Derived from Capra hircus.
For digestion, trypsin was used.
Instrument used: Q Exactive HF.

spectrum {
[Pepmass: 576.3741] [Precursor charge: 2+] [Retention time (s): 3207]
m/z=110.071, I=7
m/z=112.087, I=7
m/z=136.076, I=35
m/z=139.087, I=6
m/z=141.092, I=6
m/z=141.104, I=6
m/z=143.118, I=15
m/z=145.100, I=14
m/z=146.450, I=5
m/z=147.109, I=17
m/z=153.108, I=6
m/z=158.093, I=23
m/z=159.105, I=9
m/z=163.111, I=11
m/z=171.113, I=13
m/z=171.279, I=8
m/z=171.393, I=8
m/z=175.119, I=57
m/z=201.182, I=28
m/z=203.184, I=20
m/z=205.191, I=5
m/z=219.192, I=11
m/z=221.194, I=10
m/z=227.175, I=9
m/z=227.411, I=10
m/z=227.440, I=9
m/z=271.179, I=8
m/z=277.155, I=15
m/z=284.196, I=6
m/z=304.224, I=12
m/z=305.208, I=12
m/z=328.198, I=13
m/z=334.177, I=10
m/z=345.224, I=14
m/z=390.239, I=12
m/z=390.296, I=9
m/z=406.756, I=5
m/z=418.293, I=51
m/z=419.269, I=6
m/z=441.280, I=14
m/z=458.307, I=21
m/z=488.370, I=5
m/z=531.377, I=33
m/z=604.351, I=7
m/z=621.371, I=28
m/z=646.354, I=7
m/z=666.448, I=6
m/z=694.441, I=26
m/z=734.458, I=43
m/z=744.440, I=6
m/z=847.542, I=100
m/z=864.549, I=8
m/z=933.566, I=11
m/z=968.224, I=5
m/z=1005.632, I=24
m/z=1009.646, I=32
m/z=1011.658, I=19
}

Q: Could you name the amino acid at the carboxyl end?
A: Arginine, symbol R.

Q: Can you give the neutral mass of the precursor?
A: Computed: 1150.734 Da. Method: (m/z − 1.00728) × 2.

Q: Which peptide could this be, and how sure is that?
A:
1. (+304.21)-LLYLGIR, 98%

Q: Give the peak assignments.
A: 112.09: Imm-R-NH3, 136.08: Imm-Y, 143.12: internal-LG-CO, 158.09: y1-NH3, 171.11: internal-LG, 175.12: y1, 271.18: y2-NH3, 277.16: internal-LY, 284.20: internal-LGI, 328.20: y3-NH3, 334.18: internal-YLG, 345.22: y3, 390.24: internal-LYL, 390.30: a1, 418.29: b1, 441.28: y4-NH3, 458.31: y4, 531.38: b2, 604.35: y5-NH3, 621.37: y5, 666.45: a3, 694.44: b3, 734.46: y6, 864.55: b5

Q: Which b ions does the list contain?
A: b1, b2, b3 and b5.

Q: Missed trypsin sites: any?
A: Zero.